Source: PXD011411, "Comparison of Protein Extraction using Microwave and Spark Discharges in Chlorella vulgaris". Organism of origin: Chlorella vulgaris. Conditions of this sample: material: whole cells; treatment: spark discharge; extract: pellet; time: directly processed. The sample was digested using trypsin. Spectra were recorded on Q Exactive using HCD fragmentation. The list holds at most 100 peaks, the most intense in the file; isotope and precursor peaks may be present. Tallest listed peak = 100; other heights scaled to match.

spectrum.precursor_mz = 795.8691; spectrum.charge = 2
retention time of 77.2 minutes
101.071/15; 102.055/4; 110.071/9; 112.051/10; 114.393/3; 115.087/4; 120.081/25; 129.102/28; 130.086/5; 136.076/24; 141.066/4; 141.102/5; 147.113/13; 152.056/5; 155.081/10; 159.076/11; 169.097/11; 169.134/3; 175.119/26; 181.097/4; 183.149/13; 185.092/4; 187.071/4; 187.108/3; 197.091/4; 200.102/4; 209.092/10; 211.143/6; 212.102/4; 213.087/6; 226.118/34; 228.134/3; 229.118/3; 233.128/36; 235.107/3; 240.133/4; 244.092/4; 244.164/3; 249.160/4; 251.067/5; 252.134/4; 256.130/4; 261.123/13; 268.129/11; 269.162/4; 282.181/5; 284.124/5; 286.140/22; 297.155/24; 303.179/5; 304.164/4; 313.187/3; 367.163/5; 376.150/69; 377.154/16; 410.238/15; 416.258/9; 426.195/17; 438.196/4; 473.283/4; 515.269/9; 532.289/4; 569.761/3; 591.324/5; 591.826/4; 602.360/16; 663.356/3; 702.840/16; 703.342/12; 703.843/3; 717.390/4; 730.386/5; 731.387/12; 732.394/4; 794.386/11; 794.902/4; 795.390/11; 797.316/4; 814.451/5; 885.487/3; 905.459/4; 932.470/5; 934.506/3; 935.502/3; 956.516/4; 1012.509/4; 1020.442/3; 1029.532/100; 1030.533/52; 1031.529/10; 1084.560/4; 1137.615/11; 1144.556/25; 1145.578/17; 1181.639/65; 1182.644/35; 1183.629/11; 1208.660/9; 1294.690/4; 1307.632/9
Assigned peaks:
m/z 175.119: y1
m/z 303.179: y2
m/z 416.258: y3
m/z 602.360: y5
m/z 717.390: y6
m/z 932.470: y8
m/z 1029.532: y9
m/z 515.269: y9^2
m/z 1144.556: y10
m/z 1307.632: y11
m/z 702.840: y12^2
m/z 187.071: b2
m/z 284.124: b3
m/z 1012.509: y9-NH3
m/z 159.076: a2
m/z 256.130: a3
m/z 376.150: internal PYD
m/z 101.071: imm Q
m/z 136.076: imm Y
m/z 377.154: internal PYD iso1
m/z 703.342: y12^2 iso1
m/z 703.843: y12^2 iso2
m/z 1030.533: y9 iso1
m/z 1031.529: y9 iso2
Call: DAPYDPSQDSVLQR [fairly confident]
PTMs: none
Elemental formula: C67H103N19O26
Monoisotopic mass: 1589.7322 Da
Mass error: -5.4 ppm
Intensity explained: 40%
Cleavages seen: 10 of 13
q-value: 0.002
Organism: Chlorella vulgaris
Observed mass: 1589.724 Da